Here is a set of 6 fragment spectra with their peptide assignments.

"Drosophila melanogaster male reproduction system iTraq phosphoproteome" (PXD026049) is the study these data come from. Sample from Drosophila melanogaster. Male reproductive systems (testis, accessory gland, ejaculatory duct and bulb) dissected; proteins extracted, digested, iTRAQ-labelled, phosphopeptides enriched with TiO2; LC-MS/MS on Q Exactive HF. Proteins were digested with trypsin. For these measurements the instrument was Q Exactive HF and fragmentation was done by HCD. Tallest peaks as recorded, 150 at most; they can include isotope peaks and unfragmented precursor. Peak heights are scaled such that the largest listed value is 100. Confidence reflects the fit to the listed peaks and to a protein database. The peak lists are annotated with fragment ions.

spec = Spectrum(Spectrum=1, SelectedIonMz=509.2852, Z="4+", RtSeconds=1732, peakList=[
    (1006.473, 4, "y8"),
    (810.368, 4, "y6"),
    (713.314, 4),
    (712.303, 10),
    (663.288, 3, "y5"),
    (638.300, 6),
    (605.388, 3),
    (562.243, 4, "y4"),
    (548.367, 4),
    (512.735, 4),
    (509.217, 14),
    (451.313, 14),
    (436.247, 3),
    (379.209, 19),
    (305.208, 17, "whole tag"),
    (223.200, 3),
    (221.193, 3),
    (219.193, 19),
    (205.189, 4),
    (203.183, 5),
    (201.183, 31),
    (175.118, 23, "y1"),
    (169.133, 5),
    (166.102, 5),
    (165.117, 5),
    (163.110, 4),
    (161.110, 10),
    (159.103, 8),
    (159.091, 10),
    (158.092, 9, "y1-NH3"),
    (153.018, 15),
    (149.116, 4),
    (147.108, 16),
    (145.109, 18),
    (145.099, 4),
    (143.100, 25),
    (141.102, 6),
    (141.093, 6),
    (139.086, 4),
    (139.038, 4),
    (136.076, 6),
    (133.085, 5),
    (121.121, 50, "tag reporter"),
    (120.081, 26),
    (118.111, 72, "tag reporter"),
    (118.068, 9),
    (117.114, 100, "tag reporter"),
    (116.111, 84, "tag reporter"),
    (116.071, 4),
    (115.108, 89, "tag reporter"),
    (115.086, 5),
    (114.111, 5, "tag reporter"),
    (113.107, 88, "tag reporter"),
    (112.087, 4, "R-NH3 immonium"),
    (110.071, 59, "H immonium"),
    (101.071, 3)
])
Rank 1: [iTRAQ8plex]-HK[iTRAQ8plex]GPPVFTEEER, probable
Theoretical neutral mass: 2033.1155 Da
Bond coverage: 5 of 11
Protein match: ethanolamine-phosphate cytidylyltransferase (Pect, Q9VK25)
Measured neutral mass: 2033.112 Da
Order taken from the database: H1-P4, P5-V6

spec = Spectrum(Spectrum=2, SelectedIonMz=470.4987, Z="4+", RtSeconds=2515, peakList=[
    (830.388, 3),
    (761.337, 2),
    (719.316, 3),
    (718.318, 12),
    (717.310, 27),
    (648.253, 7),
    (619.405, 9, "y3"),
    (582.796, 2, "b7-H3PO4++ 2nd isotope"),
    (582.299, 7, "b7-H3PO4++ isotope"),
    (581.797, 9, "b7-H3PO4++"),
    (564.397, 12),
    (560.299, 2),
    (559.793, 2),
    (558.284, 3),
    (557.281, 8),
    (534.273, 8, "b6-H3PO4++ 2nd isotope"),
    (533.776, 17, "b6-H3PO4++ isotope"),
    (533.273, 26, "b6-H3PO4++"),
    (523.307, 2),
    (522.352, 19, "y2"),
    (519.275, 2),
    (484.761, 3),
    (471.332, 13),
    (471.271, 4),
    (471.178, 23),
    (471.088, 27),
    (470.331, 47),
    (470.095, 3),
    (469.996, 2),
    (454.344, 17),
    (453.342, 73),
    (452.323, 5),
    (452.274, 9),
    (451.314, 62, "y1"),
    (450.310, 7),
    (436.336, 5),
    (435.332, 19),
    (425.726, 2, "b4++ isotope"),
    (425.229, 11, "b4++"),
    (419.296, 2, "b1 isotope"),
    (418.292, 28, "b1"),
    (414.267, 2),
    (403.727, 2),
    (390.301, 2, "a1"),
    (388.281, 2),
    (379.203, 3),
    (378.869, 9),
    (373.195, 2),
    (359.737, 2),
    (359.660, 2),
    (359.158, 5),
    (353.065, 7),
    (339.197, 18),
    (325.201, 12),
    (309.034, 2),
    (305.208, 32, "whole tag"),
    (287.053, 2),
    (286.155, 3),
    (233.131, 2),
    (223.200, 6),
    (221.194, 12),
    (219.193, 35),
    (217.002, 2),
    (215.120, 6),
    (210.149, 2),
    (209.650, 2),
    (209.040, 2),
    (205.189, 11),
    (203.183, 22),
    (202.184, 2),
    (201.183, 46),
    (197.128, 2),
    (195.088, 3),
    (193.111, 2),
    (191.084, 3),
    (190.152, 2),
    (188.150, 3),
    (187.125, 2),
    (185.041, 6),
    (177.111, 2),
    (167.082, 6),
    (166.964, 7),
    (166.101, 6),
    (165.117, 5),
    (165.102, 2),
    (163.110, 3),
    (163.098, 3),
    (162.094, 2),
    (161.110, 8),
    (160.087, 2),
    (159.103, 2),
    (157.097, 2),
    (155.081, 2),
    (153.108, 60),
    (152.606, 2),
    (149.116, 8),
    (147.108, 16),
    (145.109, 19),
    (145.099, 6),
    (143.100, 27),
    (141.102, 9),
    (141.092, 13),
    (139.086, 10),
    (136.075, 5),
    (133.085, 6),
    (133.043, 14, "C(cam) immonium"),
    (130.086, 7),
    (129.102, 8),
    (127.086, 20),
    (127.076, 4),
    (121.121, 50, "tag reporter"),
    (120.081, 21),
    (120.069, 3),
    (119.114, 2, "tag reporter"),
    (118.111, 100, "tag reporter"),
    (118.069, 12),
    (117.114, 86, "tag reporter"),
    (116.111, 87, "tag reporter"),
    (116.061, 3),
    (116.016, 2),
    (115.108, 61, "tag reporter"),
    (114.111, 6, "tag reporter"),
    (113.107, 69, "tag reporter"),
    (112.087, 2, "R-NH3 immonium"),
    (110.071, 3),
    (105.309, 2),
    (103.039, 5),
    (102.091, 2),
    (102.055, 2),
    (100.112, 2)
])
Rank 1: [iTRAQ8plex]-LC[Carbamidomethyl]DRFS[Phospho]PPAK[iTRAQ8plex], confident
Theoretical neutral mass: 1877.9684 Da
Bond coverage: 5 of 9
Protein match: GH09088p (Dmel\CG6304, Q9VJF6)
Measured neutral mass: 1877.966 Da
Order taken from the database: C2-R4, F5-P7

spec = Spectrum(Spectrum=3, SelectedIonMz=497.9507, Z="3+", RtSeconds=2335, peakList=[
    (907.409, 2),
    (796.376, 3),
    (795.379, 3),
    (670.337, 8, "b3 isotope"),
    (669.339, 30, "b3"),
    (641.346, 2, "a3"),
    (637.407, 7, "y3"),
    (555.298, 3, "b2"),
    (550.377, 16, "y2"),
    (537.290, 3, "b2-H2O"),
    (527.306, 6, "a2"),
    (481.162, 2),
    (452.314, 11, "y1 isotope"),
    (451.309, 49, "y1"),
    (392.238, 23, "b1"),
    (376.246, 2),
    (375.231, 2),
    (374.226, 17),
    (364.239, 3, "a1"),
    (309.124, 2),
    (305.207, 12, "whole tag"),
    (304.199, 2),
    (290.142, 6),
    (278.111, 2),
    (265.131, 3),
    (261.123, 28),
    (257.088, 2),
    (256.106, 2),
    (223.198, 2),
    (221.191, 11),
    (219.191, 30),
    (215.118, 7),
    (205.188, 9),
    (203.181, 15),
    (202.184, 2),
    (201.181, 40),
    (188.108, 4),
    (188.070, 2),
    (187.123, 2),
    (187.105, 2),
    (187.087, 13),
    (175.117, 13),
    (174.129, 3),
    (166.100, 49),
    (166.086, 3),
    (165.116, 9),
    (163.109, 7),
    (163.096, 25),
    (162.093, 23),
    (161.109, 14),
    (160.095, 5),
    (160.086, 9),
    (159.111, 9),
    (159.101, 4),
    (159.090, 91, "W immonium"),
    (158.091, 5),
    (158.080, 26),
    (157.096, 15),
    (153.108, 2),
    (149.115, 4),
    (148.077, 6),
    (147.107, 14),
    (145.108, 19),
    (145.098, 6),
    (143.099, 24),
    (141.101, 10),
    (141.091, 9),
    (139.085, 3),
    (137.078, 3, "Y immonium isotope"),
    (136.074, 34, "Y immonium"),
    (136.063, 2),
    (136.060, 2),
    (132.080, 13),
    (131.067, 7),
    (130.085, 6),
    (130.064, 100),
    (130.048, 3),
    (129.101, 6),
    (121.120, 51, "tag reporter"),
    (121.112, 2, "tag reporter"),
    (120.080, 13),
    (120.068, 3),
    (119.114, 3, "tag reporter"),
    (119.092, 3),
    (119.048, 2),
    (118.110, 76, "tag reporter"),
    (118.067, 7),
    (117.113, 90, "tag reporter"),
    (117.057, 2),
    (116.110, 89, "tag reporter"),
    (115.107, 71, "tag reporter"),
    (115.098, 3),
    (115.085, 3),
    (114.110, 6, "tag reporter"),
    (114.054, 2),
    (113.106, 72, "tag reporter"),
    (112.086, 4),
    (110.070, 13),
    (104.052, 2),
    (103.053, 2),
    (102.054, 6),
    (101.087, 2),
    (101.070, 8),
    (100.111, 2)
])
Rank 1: [iTRAQ8plex]-SYNWSVK[iTRAQ8plex], confident
Theoretical neutral mass: 1490.8343 Da
Bond coverage: 6 of 6
Protein match: Large ribosomal subunit protein eL37A (RpL37-1, Q9VXX8)
Measured neutral mass: 1490.830 Da
Order taken from the database: none

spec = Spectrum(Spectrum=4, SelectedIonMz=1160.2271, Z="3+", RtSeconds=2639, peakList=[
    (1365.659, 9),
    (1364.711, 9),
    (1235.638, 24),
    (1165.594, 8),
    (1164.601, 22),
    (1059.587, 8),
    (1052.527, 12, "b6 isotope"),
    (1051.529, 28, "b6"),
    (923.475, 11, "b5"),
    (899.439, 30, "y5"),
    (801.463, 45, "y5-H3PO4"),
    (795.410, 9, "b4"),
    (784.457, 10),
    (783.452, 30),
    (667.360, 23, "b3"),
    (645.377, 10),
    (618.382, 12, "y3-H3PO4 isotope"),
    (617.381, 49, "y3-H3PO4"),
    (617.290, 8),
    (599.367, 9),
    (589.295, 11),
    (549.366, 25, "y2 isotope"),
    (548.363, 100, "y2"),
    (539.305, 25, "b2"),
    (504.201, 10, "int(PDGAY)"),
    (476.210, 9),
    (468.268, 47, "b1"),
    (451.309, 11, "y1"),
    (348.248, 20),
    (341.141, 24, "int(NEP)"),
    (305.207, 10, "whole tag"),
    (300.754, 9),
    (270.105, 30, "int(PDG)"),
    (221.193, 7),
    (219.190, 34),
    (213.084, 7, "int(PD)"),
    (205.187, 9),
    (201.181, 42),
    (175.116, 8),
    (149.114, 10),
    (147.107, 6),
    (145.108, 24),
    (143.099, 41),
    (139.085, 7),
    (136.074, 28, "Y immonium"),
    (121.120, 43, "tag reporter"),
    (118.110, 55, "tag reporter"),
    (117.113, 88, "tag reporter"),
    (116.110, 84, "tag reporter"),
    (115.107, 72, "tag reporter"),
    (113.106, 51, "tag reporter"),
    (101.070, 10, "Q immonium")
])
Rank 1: [iTRAQ8plex]-YAQQQQLAEQNNNEPDGAYLPSS[Phospho]PK[iTRAQ8plex], probable
Theoretical neutral mass: 3477.6663 Da
Bond coverage: 9 of 24
Protein match: Protein windpipe (wdp, Q9W266)
Measured neutral mass: 3477.659 Da
Order taken from the database: L7-L20, P21-S23

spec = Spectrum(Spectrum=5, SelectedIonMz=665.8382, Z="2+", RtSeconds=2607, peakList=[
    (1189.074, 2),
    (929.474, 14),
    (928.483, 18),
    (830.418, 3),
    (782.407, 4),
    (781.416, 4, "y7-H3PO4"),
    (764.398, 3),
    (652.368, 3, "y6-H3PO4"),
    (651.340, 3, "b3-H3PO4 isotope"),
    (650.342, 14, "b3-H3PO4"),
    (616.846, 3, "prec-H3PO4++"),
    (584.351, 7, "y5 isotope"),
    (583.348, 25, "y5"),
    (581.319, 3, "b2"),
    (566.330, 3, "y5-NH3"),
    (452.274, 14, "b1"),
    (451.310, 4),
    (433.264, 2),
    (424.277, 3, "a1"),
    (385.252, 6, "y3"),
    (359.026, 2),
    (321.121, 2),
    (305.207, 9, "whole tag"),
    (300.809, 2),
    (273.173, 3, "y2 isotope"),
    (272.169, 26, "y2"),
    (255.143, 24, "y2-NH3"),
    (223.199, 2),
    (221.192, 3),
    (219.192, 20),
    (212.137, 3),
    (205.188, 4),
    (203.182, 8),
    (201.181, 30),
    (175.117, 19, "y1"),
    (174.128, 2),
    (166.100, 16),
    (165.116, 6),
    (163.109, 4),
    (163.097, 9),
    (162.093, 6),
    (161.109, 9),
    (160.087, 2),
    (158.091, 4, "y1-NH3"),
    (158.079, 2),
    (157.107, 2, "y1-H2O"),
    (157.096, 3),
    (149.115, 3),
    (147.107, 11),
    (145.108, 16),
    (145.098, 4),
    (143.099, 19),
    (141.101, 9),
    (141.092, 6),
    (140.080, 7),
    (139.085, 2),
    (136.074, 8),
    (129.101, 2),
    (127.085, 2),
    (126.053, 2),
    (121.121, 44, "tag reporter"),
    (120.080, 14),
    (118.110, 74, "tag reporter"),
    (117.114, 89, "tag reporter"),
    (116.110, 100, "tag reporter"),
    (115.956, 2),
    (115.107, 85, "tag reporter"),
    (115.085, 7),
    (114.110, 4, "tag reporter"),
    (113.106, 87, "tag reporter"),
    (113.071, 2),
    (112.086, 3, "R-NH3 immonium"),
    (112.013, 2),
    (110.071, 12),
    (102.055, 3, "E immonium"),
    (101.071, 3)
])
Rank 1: [iTRAQ8plex]-FES[Phospho]PTLPR, confident
Theoretical neutral mass: 1329.6637 Da
Bond coverage: 6 of 7
Protein match: CAP, isoform AA (CAP, A0A6M3Q951)
Measured neutral mass: 1329.662 Da
Order taken from the database: P4-T5

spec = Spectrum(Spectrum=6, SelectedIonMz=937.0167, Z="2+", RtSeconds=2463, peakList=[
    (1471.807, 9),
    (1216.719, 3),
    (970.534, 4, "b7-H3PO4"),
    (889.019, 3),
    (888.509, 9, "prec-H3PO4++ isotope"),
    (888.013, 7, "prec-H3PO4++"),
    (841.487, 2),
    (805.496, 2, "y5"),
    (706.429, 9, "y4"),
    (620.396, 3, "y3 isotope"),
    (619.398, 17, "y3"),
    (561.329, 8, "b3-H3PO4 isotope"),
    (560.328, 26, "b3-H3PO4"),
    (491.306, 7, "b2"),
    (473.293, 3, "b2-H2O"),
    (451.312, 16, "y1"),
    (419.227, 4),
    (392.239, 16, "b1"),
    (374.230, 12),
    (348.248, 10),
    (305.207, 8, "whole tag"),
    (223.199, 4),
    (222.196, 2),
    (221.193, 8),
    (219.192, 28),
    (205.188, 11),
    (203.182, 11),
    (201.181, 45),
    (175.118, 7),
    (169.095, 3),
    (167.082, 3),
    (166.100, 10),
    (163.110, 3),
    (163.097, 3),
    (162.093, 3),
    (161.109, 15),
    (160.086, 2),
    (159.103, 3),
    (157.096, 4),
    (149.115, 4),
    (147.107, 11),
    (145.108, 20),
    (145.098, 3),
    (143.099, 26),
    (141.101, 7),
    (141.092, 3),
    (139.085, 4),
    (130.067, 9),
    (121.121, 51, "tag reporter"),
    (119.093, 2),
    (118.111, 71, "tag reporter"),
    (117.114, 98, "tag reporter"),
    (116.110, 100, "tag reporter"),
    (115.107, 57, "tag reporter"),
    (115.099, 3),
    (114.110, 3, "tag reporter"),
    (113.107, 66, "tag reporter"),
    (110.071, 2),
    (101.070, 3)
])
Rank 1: [iTRAQ8plex]-SVS[Phospho]PIAEVSPAK[iTRAQ8plex], confident
Theoretical neutral mass: 1872.0219 Da
Bond coverage: 6 of 11
Protein match: Protein numb (numb, P16554)
Measured neutral mass: 1872.019 Da
Order taken from the database: S3-E7, P10-A11